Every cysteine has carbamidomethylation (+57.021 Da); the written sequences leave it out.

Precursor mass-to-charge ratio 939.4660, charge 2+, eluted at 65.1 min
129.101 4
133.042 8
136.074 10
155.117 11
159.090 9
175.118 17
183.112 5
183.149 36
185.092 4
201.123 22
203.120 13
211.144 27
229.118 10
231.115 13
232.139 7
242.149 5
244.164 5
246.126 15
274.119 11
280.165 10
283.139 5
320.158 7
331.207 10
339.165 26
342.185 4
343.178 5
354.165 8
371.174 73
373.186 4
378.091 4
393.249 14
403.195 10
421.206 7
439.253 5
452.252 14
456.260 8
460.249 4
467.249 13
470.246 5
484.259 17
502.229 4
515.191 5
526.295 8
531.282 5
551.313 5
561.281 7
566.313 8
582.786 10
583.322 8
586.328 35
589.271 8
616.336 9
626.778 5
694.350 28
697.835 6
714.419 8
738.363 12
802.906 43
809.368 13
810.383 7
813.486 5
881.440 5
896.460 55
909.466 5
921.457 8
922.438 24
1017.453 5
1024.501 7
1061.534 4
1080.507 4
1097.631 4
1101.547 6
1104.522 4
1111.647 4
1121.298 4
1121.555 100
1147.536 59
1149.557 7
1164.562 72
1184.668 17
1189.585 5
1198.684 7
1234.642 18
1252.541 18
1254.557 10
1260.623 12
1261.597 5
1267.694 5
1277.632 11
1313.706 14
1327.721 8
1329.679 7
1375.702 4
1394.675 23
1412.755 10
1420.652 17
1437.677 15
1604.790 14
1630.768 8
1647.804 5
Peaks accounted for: -
Match: no peptide assigned
Neutral mass: 1876.917 Da

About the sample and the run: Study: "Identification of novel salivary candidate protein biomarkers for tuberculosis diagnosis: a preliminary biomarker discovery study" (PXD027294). The sample was obtained from Homo sapiens. Sample conditions: material: saliva. The protease here was trypsin. Fragmentation was carried out by HCD, with Q Exactive as the instrument.